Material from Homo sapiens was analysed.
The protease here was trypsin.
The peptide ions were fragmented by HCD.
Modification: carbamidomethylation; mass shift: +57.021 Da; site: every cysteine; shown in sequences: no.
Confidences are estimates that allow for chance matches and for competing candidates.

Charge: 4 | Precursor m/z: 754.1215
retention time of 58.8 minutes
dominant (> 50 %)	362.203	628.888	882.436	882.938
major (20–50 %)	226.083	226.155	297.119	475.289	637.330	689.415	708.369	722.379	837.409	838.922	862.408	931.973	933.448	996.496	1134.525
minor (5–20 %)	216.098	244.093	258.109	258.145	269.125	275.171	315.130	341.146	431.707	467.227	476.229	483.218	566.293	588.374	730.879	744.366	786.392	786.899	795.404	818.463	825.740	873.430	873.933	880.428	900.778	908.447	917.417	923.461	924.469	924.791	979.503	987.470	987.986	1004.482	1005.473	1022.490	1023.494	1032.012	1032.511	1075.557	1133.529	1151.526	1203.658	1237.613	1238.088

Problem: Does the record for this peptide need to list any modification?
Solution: No modification to report.

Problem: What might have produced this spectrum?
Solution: ENAPKPQDAAEVSSEQEKEQETLISQK (confident)

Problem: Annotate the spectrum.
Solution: y2+ (275.17), y3+ (362.20), y4+ (475.29), y5+ (588.37), y6+ (689.42), y7+ (818.46), y9+ (1075.56), y10+ (1203.66), y12++ (730.88), y13++ (795.40), y14++ (838.92), y15++ (882.44), y16++ (931.97), y17++ (996.50), y18++ (1032.01), b2+ (244.09), b3+ (315.13), b6+ (637.33), b9++ (476.23), b10+ (1022.49), b11+ (1151.53), y2-NH3+ (258.15), y13-H2O++ (786.39), y13-NH3++ (786.90), y15-H2O++ (873.43), y16-NH3++ (923.46), y17-NH3++ (987.99), y18-NH3++ (1023.49), b2-H2O+ (226.08), b3-H2O+ (297.12), b8-H2O+ (862.41), b8-H2O++ (431.71), b9-H2O+ (933.45), b9-H2O++ (467.23), b10-H2O+ (1004.48), b10-NH3+ (1005.47), b11-H2O+ (1133.53), a2+ (216.10), PK internal (226.16), EQ internal (258.11), PQD internal (341.15), PQDAA internal (483.22), PKPQD internal (566.29), y15-H2O++ 13C (873.93), y15++ 13C (882.94), y18++ 13C (1032.51), b11-H2O+ 13C (1134.53)

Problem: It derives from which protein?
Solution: AT-rich interactive domain-containing protein 5B (ARID5B, Q14865), residues 456 to 482.

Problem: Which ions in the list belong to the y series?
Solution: y2, y3, y4, y5, y6, y7, y9, y10, y12, y13, y14, y15, y16, y17 and y18.